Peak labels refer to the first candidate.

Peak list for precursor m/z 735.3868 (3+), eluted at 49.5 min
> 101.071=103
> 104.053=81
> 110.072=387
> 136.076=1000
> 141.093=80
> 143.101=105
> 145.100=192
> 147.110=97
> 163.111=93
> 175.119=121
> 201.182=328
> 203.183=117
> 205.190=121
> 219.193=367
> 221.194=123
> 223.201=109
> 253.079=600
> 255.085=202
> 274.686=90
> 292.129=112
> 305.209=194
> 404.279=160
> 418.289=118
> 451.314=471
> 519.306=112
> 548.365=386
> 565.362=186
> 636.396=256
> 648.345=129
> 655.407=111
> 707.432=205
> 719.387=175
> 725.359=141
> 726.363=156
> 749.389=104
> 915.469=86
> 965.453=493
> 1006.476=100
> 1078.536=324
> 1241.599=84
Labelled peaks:
451.314  y1
565.362  y2
636.396  y3
707.432  y4
404.279  b1
519.306  b2
648.345  b3
719.387  b4
965.453  b6
1078.536  b7
1241.599  b8
292.129  int. YQ
101.071  imm. Q
104.053  imm. M
136.076  imm. Y
Proposed peptides:
* [+304.2054]-VDEAMDLYQQAANK[+304.2054]: high, 99%
PTMs: an iTRAQ 8-plex tag on the N-terminus and an iTRAQ 8-plex tag on K14
Elemental formula: C81[13C]14H154N24[15N]2O31S
Calculated mass: 2203.1404 Da
Error: -0.8 ppm
Bonds covered: 11 of 13
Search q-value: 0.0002
Order not shown by the fragments: M5-D6

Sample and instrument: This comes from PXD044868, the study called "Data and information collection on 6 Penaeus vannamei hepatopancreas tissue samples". Organism: Penaeus vannamei. Sample details: material: hepatopancreas; treatment: white spot syndrome virus infection; time: 12 h post infection. Digestion of the proteins employed trypsin. What were the spectra measured on? Q Exactive HF.